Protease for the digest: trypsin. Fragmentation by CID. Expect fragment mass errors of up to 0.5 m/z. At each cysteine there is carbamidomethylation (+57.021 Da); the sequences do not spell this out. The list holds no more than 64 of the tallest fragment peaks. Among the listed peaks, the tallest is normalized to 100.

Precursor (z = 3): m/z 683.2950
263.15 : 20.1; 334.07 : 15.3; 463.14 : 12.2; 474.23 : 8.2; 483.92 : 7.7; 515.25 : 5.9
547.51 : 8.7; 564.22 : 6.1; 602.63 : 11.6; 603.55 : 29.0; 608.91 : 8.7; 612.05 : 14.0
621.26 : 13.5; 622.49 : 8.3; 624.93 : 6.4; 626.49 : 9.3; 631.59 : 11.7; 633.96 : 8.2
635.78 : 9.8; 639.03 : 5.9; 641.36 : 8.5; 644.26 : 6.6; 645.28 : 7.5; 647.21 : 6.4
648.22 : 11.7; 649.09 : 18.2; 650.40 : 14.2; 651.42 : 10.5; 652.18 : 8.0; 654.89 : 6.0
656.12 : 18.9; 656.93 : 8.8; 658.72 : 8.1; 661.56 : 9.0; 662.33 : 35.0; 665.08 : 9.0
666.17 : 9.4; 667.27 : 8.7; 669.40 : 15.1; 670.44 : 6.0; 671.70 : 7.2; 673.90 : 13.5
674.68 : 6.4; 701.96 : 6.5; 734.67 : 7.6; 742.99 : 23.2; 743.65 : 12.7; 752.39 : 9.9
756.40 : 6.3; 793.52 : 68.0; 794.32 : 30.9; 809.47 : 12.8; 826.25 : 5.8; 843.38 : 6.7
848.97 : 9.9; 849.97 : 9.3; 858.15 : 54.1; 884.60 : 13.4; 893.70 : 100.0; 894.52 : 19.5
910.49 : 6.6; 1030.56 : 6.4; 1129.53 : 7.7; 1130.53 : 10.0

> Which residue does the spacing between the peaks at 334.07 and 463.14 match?
The residue mass of glutamate (E) is 129.04, which matches the gap of 129.07.

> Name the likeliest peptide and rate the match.
  DM[Oxidation]AETFDQGAHHAFGQGGR (99%)

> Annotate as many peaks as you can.
b2 263.15, b3 334.07, b4 463.14, y5 474.23, y9(2+) 483.92, b5 564.22, y12(2+) 612.05, y6 621.26, y18(3+) 645.28, y13(2+) 669.40, y14(2+) 742.99, y15(2+) 793.52, b7 826.25, y16-H2O(2+) 848.97, y16(2+) 858.15, y17(2+) 893.70

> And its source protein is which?
Suprabasin (Sbsn, Q8CIT9), residues 398 to 416.